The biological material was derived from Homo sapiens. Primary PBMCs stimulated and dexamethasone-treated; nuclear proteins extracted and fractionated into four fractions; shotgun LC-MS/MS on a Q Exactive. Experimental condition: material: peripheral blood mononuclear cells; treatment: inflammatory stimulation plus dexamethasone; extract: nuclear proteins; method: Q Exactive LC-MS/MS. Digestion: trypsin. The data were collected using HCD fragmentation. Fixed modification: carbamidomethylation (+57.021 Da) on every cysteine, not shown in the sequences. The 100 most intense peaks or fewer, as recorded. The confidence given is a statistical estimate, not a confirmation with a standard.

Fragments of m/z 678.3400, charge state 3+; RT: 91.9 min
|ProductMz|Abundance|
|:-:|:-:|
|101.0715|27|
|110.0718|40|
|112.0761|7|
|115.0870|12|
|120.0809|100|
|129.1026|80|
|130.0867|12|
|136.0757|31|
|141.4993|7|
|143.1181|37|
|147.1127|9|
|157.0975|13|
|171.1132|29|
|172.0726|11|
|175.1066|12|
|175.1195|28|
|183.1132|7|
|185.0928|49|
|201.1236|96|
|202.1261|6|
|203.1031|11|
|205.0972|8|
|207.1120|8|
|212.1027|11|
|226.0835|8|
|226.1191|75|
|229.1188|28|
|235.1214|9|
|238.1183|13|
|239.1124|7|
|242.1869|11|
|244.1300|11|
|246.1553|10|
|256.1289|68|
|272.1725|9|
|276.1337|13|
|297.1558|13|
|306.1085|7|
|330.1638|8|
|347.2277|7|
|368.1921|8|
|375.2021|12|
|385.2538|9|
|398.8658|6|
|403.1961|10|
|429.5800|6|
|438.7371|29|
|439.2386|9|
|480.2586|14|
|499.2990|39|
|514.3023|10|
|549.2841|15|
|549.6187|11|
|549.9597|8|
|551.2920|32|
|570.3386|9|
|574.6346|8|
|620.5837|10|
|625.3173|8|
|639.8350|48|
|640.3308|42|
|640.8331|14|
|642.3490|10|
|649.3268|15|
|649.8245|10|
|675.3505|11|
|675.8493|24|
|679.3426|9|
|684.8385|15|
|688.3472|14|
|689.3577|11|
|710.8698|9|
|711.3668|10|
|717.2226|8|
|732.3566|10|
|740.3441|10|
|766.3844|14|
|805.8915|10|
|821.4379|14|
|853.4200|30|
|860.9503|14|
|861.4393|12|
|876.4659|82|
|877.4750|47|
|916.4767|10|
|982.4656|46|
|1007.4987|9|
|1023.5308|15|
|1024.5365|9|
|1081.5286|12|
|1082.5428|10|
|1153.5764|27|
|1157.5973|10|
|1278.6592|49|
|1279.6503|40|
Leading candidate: DITGPQ[Deamidated]AAPSAFPHQELPR
Conf.: probable
Runners-up: DITGPQAAPSAFPHQELPR via the M+1 peak (unlikely)
Mods: deamidation on Q6
Formula: C90H137N25O29
Calculated monoisotopic mass: 2032.0014 Da
Intensity explained: 44%
Backbone bonds with an ion: 12 of 18
Source protein: Lck-interacting transmembrane adapter 1 (LIME1, Q9H400)
Position in protein: 109-127
Organism: Homo sapiens
Ions assigned for the leading candidate:
175.1195  y1+ +R
272.1725  y2+ +P
385.2538  y3+ +L
514.3023  y4+ +E
642.3490  y5+ +Q
876.4659  y7+ +PH
438.7371  y7++
1023.5308  y8+ +F
1278.6592  y11+ +PSA
639.8350  y11++
675.3505  y12++ +A
710.8698  y13++ +A
229.1188  b2+ +DI
330.1638  b3+ +T
625.3173  y5-NH3+
766.3844  y14-H2O++
201.1236  a2+
238.1183  internal TGP-H2O
256.1289  internal TGP
403.1961  internal PSAF
101.0715  imm. Q
110.0718  imm. H
120.0809  imm. F
202.1261  a2+ iso1
439.2386  y7++ iso1
640.3308  y11++ iso1
640.8331  y11++ iso2
711.3668  y13++ iso1
877.4750  y7+ iso1
1024.5365  y8+ iso1